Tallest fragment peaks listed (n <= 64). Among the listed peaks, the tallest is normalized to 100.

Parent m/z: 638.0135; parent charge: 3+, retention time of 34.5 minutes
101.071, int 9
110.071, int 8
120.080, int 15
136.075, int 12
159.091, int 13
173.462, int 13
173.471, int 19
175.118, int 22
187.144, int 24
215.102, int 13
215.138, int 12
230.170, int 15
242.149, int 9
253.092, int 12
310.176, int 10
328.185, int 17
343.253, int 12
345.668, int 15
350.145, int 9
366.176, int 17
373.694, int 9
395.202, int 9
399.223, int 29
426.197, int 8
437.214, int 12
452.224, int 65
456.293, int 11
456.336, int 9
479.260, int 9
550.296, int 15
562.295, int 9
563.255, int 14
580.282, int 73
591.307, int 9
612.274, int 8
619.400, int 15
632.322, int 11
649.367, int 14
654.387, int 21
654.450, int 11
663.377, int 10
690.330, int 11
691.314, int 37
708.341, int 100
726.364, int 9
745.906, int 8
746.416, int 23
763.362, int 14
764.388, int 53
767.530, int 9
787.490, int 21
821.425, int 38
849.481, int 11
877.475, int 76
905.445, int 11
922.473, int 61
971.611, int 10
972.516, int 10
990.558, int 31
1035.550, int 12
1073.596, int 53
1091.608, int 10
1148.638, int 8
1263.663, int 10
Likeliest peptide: (ac)-ATIAIHDLITLQQGGYR (0.99)
Modified residues: acetylation on the N-terminus | Explained intensity: 71% | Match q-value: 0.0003 | Observed mass: 1911.019 Da | Order not shown by the fragments: A1-T2, I5-H6, G15-Y16
Marked peaks:
101.071, int 9 = imm. Q
110.071, int 8 = imm. H
120.080, int 15 = ?
136.075, int 12 = imm. Y
159.091, int 13 = ?
173.462, int 13 = ?
173.471, int 19 = ?
175.118, int 22 = y1+
187.144, int 24 = int TI-CO
215.102, int 13 = b2+
215.138, int 12 = int TI
230.170, int 15 = ?
242.149, int 9 = int LQ
253.092, int 12 = int HD
310.176, int 10 = b3-H2O+
328.185, int 17 = b3+
343.253, int 12 = ?
345.668, int 15 = ?
350.145, int 9 = ?
366.176, int 17 = int IHD
373.694, int 9 = b7-H2O++
395.202, int 9 = y3+
399.223, int 29 = b4+
426.197, int 8 = ?
437.214, int 12 = int AIHD
452.224, int 65 = y4+
456.293, int 11 = ?
456.336, int 9 = ?
479.260, int 9 = int IHDL
550.296, int 15 = ?
562.295, int 9 = ?
563.255, int 14 = y5-NH3+
580.282, int 73 = y5+
591.307, int 9 = ?
612.274, int 8 = ?
619.400, int 15 = ?
632.322, int 11 = ?
649.367, int 14 = b6+
654.387, int 21 = ?
654.450, int 11 = ?
663.377, int 10 = ?
690.330, int 11 = ?
691.314, int 37 = y6-NH3+
708.341, int 100 = y6+
726.364, int 9 = ?
745.906, int 8 = ?
746.416, int 23 = ?
763.362, int 14 = ?
764.388, int 53 = b7+
767.530, int 9 = ?
787.490, int 21 = ?
821.425, int 38 = y7+
849.481, int 11 = a8+
877.475, int 76 = b8+
905.445, int 11 = y8-NH3+
922.473, int 61 = y8+
971.611, int 10 = ?
972.516, int 10 = ?
990.558, int 31 = b9+
1035.550, int 12 = y9+
1073.596, int 53 = b10-H2O+
1091.608, int 10 = b10+
1148.638, int 8 = y10+
1263.663, int 10 = y11+

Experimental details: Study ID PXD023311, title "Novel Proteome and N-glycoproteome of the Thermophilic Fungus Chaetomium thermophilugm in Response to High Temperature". Material from Thermochaetoides thermophila was analysed. Sample conditions: strain: CGMCC 3.17990; material: mycelium; medium: CCM medium; time: 3 days growth; temperature: 30, 50 and 55 °C mixed in one TMT set; fraction: 12. The peptides come from proteins digested with trypsin. Mass spectrometer Q Exactive Plus, fragmentation HCD.